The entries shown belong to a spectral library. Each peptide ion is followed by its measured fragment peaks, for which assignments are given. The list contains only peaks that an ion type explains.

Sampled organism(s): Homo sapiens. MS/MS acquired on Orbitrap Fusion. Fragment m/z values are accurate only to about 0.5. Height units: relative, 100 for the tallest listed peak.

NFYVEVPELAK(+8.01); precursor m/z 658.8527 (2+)
mz[120.1] = 75 (imm F) / mz[136.1] = 56 (imm Y) / mz[155.1] = 14 (y1) / mz[226.1] = 13 (y2) / mz[234.1] = 100 (a2) / mz[245.0] = 10 (b2-NH3)
mz[262.0] = 32 (b2) / mz[283.1] = 9 (y5^2+) / mz[339.2] = 15 (y3) / mz[397.3] = 14 (y7^2+ or a3) / mz[408.2] = 10 (b3-NH3) / mz[425.1] = 47 (b3)
mz[426.1] = 14 (b3 iso1) / mz[565.4] = 94 (y5) / mz[566.4] = 20 (y5 iso1) / mz[664.4] = 31 (y6) / mz[793.4] = 58 (y7) / mz[794.4] = 23 (y7 iso1)
mz[892.4] = 29 (y8) / mz[893.5] = 16 (y8 iso1) / mz[1055.5] = 27 (y9) / mz[1056.5] = 21 (y9 iso1)
P(correct): 0.99

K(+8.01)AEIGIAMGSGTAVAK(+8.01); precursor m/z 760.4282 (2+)
mz[137.1] = 100 (y1-H2O) / mz[155.1] = 49 (y1) / mz[190.1] = 18 (b2-H2O) / mz[208.1] = 38 (b2) / mz[226.1] = 72 (y2) / mz[319.1] = 35 (b3-H2O)
mz[325.2] = 28 (y3) / mz[337.2] = 40 (b3) / mz[422.2] = 42 (a4) / mz[450.3] = 32 (b4) / mz[507.3] = 22 (b5) / mz[554.4] = 32 (y6)
mz[592.3] = 24 (y13^2+ or a6) / mz[620.3] = 35 (b6) / mz[698.4] = 48 (y8) / mz[829.5] = 36 (y9) / mz[830.4] = 17 (y9 iso1) / mz[900.4] = 79 (y10)
mz[901.4] = 41 (y10 iso1) / mz[1006.5] = 26 (b11-NH3) / mz[1013.5] = 24 (y11) / mz[1070.5] = 92 (y12) / mz[1071.5] = 53 (y12 iso1) / mz[1183.6] = 36 (y13)
mz[1184.6] = 20 (y13 iso1) / mz[1195.6] = 40 (b13) / mz[1196.5] = 18 (b13 iso1) / mz[1312.8] = 19 (y14) / mz[1383.6] = 21 (y15)
P(correct): 0.99